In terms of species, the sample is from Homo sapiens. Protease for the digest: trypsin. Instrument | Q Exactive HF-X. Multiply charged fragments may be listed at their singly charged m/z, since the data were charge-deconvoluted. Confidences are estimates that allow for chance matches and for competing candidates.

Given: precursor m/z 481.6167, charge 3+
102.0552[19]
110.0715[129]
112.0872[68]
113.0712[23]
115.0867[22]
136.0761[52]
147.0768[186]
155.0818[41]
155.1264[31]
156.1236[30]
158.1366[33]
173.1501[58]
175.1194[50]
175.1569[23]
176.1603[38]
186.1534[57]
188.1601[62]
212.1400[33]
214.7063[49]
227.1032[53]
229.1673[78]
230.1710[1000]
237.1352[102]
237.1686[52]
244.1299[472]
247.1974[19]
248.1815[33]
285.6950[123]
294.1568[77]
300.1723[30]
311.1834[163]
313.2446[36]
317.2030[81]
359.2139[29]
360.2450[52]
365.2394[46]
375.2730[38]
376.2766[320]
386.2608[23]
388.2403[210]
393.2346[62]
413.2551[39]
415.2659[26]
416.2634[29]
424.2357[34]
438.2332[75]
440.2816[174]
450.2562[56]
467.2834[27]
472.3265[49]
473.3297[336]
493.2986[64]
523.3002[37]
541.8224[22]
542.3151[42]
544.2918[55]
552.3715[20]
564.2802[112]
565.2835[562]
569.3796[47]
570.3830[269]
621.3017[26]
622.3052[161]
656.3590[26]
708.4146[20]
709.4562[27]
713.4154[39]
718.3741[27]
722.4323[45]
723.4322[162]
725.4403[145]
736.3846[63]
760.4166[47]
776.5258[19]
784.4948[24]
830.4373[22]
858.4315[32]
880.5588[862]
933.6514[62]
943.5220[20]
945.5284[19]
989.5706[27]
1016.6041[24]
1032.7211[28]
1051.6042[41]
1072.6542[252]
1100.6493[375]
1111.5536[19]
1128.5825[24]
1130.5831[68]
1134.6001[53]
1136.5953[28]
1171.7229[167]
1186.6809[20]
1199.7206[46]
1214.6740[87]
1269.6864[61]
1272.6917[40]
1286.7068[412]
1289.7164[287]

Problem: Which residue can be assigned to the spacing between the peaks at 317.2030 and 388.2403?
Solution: The gap comes to 71.0373. The residue that fits is alanine (A), residue mass 71.0371.

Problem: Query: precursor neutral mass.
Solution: A neutral mass of 1441.828 Da follows from (m/z − 1.00728) × 3.

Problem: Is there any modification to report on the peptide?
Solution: Yes, the peptide bears a TMT 6/10/11-plex tag on the N-terminus and a TMT 6/10/11-plex tag on K8.

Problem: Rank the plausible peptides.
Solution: [TMT6plex]-SAPGGGSK[TMT6plex]VPQ (prob. 99%)

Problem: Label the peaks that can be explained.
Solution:
ion	m/z
intact tag	230.1710
y2	244.1299
b8	1100.6493
a8	1072.6542
b2	388.2403
y1	147.0768
a9	1171.7229
b1	317.2030
y2-17	227.1032
a2	360.2450
b9	1199.7206
b4	542.3151
b3-18	467.2834
b6	656.3590
b8-18^2	541.8224